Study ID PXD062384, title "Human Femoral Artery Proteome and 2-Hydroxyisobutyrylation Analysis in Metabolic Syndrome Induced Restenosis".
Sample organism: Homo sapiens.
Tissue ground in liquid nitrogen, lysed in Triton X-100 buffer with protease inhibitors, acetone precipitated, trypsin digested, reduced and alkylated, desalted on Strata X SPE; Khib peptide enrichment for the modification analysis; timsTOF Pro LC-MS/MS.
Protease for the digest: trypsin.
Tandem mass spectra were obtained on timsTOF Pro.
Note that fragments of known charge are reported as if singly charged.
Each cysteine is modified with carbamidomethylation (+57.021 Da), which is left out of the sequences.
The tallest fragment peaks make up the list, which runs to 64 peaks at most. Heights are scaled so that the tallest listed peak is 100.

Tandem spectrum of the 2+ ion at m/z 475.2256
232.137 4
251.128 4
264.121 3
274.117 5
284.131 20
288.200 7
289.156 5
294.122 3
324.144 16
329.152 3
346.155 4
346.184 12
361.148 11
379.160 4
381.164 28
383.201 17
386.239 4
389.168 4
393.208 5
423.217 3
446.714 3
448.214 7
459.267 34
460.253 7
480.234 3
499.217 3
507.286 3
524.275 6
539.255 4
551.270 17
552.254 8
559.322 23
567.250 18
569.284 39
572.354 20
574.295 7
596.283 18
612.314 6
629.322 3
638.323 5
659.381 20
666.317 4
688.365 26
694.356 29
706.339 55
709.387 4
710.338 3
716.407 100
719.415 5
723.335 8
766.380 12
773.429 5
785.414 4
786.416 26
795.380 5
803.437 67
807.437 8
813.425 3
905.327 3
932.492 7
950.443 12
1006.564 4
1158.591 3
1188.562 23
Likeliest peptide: GWHWVGAH [99%]
Formula: C46H56N14O9
Calculated monoisotopic mass: 948.4355 Da
Precursor error: +1.2 ppm
Protein's organism: Homo sapiens
Precursor neutral mass: 948.437 Da
Ion assignments:
y6 706.339
y5 569.284
b3 381.164
y3 284.131
b4 567.250
y4 383.201
b6 723.335
a5 638.323
b5 666.317
internal HWVG 480.234
y7++ 446.714